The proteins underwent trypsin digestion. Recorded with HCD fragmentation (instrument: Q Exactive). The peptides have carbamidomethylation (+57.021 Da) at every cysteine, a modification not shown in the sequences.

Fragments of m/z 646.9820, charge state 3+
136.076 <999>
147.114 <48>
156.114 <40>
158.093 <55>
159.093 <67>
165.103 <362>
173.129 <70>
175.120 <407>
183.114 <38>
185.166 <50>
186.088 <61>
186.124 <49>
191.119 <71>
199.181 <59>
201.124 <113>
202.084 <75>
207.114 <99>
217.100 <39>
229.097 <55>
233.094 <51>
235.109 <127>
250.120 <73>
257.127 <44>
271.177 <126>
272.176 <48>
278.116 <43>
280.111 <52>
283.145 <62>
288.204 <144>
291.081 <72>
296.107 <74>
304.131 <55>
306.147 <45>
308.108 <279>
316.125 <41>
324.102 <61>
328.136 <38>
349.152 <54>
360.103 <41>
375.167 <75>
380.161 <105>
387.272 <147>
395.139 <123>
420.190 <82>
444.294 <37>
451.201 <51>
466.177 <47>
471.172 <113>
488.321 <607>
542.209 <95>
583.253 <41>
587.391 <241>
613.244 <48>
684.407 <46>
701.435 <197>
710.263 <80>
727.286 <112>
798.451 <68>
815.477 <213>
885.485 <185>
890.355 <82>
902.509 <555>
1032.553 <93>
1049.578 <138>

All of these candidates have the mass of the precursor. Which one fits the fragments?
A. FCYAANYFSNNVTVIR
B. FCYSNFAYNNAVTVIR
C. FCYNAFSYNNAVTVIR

The answer is A.

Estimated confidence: near certain
Matched peaks: 175.12 is y1+; 288.20 is y2+; 387.27 is y3+; 488.32 is y4+; 587.39 is y5+; 701.44 is y6+; 815.48 is y7+; 902.51 is y8+; 1049.58 is y9+; 308.11 is b2+; 471.17 is b3+; 542.21 is b4+; 613.24 is b5+; 727.29 is b6+; 890.36 is b7+; 158.09 is y1-NH3+; 271.18 is y2-NH3+; 684.41 is y6-NH3+; 798.45 is y7-NH3+; 885.49 is y8-NH3+; 1032.55 is y9-NH3+; 710.26 is b6-NH3+; 280.11 is a2+; 173.13 is VT-CO internal; 183.11 is VT-H2O internal; 186.09 is AN internal; 201.12 is VT internal; 202.08 is SN internal; 207.11 is YA-CO internal; 235.11 is YA internal; 250.12 is NY-CO internal; 257.13 is AAN internal; 278.12 is NY internal; 296.11 is CY-CO internal; 306.15 is YAA internal; 316.13 is SNN internal; 324.10 is CY internal; 349.15 is ANY internal; 395.14 is CYA internal; 420.19 is YAAN internal; 466.18 is CYAA internal; 136.08 is imm Y